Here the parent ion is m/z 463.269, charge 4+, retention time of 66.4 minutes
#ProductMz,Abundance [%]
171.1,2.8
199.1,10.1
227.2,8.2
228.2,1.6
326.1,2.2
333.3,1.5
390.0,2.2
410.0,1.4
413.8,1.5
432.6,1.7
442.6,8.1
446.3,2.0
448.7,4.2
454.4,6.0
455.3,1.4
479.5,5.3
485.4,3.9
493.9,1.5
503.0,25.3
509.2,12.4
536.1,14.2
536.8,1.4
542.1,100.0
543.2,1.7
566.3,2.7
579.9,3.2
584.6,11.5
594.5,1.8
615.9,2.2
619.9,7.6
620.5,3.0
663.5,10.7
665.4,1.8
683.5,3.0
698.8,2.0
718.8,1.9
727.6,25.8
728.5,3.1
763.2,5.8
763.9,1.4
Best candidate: LIVAGASAYPRTIDFKK - 99%
Mods: none; Share of listed intensity explained: 83%; Cleavages seen: 9 of 16; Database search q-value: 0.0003; Source protein: Serine hydroxymethyltransferase (glyA, P39148); Protein positions: 166-182
Fragment annotation:
542.1	y15^3
727.6	y13^2
503.0	y8^2
536.1	y15-H2O^3
509.2	y14^3
584.6	y9^2
663.5	y11^2
199.1	a2 or b4^2
227.2	b2
442.6	y11^3
619.9	y10^2
454.4	b5
763.2	y14^2
485.4	y13^3
579.9	y16^3
683.5	b8
455.3	b5 iso1

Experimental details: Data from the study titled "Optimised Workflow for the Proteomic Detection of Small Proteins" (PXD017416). Species of origin: Bacillus subtilis subsp. subtilis str. 168. The sample: strain: 168 trp+; material: cells; extract: Lys-C digest; method: LTQ Orbitrap Elite, CID. Fragmentation method: CID. Fragments were measured at unit resolution, so match them within 0.5 m/z.